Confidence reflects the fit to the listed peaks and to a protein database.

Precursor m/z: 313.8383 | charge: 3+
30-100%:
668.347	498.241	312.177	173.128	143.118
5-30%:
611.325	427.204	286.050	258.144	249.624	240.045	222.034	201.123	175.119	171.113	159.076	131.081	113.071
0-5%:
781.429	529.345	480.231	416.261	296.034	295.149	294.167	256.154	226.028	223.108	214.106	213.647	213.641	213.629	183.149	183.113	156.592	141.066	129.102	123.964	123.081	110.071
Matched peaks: 110.071 (H immonium) | 131.081 (a2+) | 141.066 (b2-H2O+) | 143.118 (int LG-CO) | 156.592 (y2++) | 159.076 (b2+) | 171.113 (int LG) | 173.128 (int SL-CO) | 175.119 (y1+) | 183.113 (int SL-H2O) | 201.123 (int SL) | 214.106 (y3++) | 249.624 (y4++) | 258.144 (int SLG) | 294.167 (y2-H2O+) | 295.149 (y2-NH3+) | 312.177 (y2+) | 427.204 (y3+) | 480.231 (y4-H2O+) | 498.241 (y4+) | 611.325 (y5+) | 668.347 (y6+) | 781.429 (y7+)
Best match: ASLGLADHR (0.99)
Elemental formula: C39H66N14O13
Calculated monoisotopic mass: 938.4934 Da
Mass error: -0.3 ppm
Share of listed intensity explained: 86%
Bond coverage: 7 of 8
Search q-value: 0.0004

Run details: Material from Homo sapiens was analysed. Recorded for this sample: strain: U2OS; material: cell lysate pull-down (bound fraction); extract: nanotrap immunoprecipitation. Digestion was done with trypsin. These spectra were measured on Q Exactive HF. Fragment m/z values are singly charged equivalents where a charge could be assigned, and as recorded otherwise.